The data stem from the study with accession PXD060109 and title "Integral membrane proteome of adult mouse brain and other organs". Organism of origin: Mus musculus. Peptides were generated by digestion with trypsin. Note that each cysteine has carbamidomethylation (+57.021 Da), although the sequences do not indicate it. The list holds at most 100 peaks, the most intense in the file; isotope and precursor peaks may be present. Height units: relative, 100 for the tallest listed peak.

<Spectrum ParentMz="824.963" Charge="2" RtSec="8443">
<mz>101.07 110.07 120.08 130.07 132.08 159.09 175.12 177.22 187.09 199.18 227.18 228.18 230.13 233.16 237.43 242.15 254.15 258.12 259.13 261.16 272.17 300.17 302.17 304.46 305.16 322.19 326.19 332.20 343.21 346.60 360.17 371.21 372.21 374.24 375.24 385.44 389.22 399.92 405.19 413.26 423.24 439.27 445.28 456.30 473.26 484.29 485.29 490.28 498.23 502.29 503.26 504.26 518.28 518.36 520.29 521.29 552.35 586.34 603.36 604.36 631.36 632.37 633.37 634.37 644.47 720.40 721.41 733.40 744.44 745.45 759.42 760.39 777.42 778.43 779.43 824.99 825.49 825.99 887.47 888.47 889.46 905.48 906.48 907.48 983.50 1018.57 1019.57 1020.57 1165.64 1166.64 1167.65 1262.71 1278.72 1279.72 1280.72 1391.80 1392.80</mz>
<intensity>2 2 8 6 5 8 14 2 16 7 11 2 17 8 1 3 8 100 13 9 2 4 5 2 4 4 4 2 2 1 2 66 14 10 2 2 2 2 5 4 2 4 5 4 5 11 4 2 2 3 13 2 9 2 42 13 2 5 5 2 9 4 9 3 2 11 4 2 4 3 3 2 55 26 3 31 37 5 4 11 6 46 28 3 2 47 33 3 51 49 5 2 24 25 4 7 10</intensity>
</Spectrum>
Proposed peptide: AWLLFLQGSLPTFR, 99%
Bond coverage: 12 of 13
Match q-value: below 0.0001
Protein's organism: Mus musculus
Ion assignments:
imm. Q	101.07
imm. F	120.08
imm. W	159.09
y1	175.12
LL-CO internal	199.18
LL internal	227.18
LL internal 13C	228.18
a2	230.13
LF-CO internal	233.16
LQ internal	242.15
b2	258.12
b2 13C	259.13
LF internal	261.16
WL-CO internal	272.17
WL internal	300.17
y2-NH3	305.16
y2	322.19
a3	343.21
b3	371.21
b3 13C	372.21
LLF internal	374.24
LLF internal 13C	375.24
y7++	389.22
WLL internal	413.26
y3	423.24
a4	456.30
b4	484.29
b4 13C	485.29
y4-NH3	503.26
y4-NH3 13C	504.26
y4	520.29
y4 13C	521.29
a5	603.36
b5	631.36
b5 13C	632.37
y5	633.37
y5 13C	634.37
y6	720.40
y6 13C	721.41
b6	744.44
b6 13C	745.45
y7-H2O	759.42
y7-NH3	760.39
y7	777.42
y7 13C	778.43
y7 13C2	779.43
y8-H2O	887.47
y8	905.48
y8 13C	906.48
y8 13C2	907.48
y9	1018.57
y9 13C	1019.57
y9 13C2	1020.57
y10	1165.64
y10 13C	1166.64
y10 13C2	1167.65
y11	1278.72
y11 13C	1279.72
y11 13C2	1280.72
y12	1391.80
y12 13C	1392.80